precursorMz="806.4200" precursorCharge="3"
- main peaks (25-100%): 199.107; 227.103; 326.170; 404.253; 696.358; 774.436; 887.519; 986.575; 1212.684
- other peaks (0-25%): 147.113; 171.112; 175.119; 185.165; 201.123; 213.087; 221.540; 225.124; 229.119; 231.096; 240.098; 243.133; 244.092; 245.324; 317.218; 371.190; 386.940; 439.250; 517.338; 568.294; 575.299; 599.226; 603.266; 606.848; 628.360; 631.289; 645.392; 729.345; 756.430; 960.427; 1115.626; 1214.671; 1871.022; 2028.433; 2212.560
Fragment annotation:
  147.11 y1
  171.11 internal LG
  199.11 internal PE-CO
  201.12 a2
  213.09 internal TE-H2O
  225.12 internal LE-H2O
  227.10 internal PE
  229.12 b2
  231.10 internal TE
  243.13 internal LE
  244.09 internal NE
  317.22 y3
  326.17 internal EVP
  371.19 internal LEQ
  404.25 y4
  517.34 y5
  568.29 internal PEVLE
  606.85 y11^2+
  628.36 y6-NH3
  645.39 y6
  696.36 internal PEVLEQ
  729.35 b7
  756.43 y7-H2O
  774.44 y7
  887.52 y8
  960.43 b9-NH3
  986.58 y9
  1115.63 y10
  1212.68 y11
Match: LDLGSNEFTEVPEVLEQLSGLK
Probability correct: 99%
Modifications: none
Error: +0.3 ppm
Bonds covered: 12 of 21
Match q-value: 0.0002
Protein match: Erbin (ERBIN, Q96RT1)
Protein's organism: Homo sapiens
Observed mass: 2416.238 Da

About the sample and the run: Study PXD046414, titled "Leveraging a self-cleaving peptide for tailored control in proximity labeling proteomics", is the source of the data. The sample is from Homo sapiens. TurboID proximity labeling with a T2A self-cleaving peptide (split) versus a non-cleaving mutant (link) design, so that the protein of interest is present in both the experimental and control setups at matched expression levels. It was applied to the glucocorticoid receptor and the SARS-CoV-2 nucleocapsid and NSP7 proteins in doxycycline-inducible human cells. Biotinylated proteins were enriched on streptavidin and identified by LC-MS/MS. The proteins were cleaved with trypsin. The instrument in this experiment was Q Exactive HF. These are deconvoluted peaks, so an ion of higher charge, the precursor included, can appear at its 1+ m/z.